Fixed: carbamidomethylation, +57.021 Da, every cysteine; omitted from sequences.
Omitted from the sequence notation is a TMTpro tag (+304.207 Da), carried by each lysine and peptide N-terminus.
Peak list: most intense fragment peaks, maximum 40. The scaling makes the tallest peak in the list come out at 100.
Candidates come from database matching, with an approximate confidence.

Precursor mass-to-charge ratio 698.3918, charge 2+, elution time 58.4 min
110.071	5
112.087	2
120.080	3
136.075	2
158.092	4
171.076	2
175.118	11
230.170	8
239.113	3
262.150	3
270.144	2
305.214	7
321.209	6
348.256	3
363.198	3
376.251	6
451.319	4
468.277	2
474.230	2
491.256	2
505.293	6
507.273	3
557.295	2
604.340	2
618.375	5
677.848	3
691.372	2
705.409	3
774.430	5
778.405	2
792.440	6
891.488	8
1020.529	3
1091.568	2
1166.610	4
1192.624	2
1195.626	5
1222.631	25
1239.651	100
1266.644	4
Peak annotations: 175.12 (y1 +R), 262.15 (y2 +S), 363.20 (y3 +T), 491.26 (y4 +Q), 604.34 (y5 +L), 691.37 (y6 +S), 778.41 (y7 +S), 891.49 (y8 +L), 1020.53 (y9 +E), 376.25 (b1 +A), 505.29 (b2 +E), 618.38 (b3 +L), 705.41 (b4 +S), 792.44 (b5 +S), 158.09 (y1-NH3), 474.23 (y4-NH3), 774.43 (b5-H2O), 348.26 (a1), 112.09 (immonium R-NH3), 305.21 (intact tag)
What it could be:
1. AELSSLQTSR (prob. 0.99)
Molecular formula: C52[13C]7H103N15[15N]2O21; Calculated monoisotopic mass: 1394.7690 Da; Share of listed intensity explained: 31%; Bonds covered: 9 of 9; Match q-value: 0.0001; From protein: Myosin-14 (Myh14, Q6URW6); Species: Mus musculus; Measured neutral mass: 1394.769 Da; Order not fixed by the main ion series: none

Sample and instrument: Sample organism: Mus musculus. The sample: material: chondrocytes; extract: total protein (unenriched); fraction: 12. The proteins underwent trypsin digestion. The instrument was Orbitrap Fusion Lumos.